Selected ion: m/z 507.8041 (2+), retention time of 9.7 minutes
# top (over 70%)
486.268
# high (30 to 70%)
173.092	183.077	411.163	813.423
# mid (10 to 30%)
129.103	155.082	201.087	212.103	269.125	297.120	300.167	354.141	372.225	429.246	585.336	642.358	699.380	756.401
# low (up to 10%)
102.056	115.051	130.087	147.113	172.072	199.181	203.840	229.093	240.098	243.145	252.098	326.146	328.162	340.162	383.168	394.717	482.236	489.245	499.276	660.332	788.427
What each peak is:
  147.113 y_1
  660.332 y_6
  788.427 y_7
  394.717 y_7^2+
  129.103 y_1-H2O
  130.087 y_1-NH3
  300.167 y_3-H2O
  199.181 a_2
  102.056 Imm-E
Call: ILKNEVNGK - high
Molecular formula: C44H79N13O14 | Theoretical neutral mass: 1013.5869 Da | Explained intensity: 13% | Bond coverage: 3 of 8 | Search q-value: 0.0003

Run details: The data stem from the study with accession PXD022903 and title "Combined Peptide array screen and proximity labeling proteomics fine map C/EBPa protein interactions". The sample under study is from Homo sapiens. The sample: strain: NB4; material: cells; genotype: BirA* ligase only (control); extract: neutravidin pulldown of biotinylated proteins; method: BioID, label-free DDA, Q Exactive HF-X. Digestion was done with trypsin. The experiment used HCD for fragmentation.